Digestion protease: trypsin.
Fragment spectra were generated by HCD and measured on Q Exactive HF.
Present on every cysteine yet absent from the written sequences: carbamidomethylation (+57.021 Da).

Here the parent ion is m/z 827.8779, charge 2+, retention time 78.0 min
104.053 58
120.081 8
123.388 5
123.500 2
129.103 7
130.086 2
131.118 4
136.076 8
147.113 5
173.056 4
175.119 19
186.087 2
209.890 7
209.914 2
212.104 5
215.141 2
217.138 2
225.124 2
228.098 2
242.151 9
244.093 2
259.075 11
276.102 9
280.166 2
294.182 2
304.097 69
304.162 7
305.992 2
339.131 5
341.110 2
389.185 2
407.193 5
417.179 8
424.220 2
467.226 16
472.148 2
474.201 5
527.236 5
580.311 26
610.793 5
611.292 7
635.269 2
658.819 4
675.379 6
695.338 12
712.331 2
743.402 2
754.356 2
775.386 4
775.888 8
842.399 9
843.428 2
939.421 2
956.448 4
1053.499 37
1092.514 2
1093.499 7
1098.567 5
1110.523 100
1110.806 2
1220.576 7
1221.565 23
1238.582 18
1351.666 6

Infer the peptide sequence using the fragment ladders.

The precursor ion at m/z 827.8779 carries charge 2+, so its neutral mass is 1653.741 Da.

Take water plus a proton (19.018) as the start and read the y series from the C-terminus:
y1 175.119: +156.101 = R
y2 304.162: +129.043 = E
y3 467.226: +163.064 = Y
y4 580.311: +113.085 = L/I
y5 695.338: +115.027 = D
y6 842.399: +147.061 = F
y7 956.448: +114.049 = N
y8 1053.499: +97.051 = P
y9 1110.523: +57.024 = G
y10 1238.582: +128.059 = Q
y11 1351.666: +113.084 = L/I
Taking the last y ion from MH+ leaves 303.08 = a gap of unknown composition

b series, N-terminal residue first, counted from a proton (1.007):
b2 173.056: +172.049 = a gap (could be D + G, in either order)
b3 304.097: +131.041 = M
b4 417.179: +113.082 = L/I

So far the sequence reads [172.049]MLQGPNFDLYER, with masses in place of the unread parts. Each L may be isoleucine.

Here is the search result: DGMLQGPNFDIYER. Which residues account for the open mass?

The gap of 172.049 is DG, calculated 172.048.
Total: 1653.746 Da calculated, 1653.741 Da from the precursor.

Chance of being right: 99%
Ions assigned:
  104.05 imm. M
  120.08 imm. F
  136.08 imm. Y
  173.06 b2
  175.12 y1
  186.09 internal QG
  212.10 internal PN
  242.15 internal LQ
  276.10 a3
  304.10 b3
  304.16 y2
  389.19 a4
  417.18 b4
  467.23 y3
  474.20 internal PNFD
  580.31 y4
  610.79 y10-H2O 2+
  611.29 y10-H2O 2+ isotope
  695.34 y5
  842.40 y6
  939.42 y7-NH3
  956.45 y7
  1053.50 y8
  1092.51 y9-H2O
  1093.50 y9-NH3
  1110.52 y9
  1220.58 y10-H2O
  1221.57 y10-NH3
  1238.58 y10
  1351.67 y11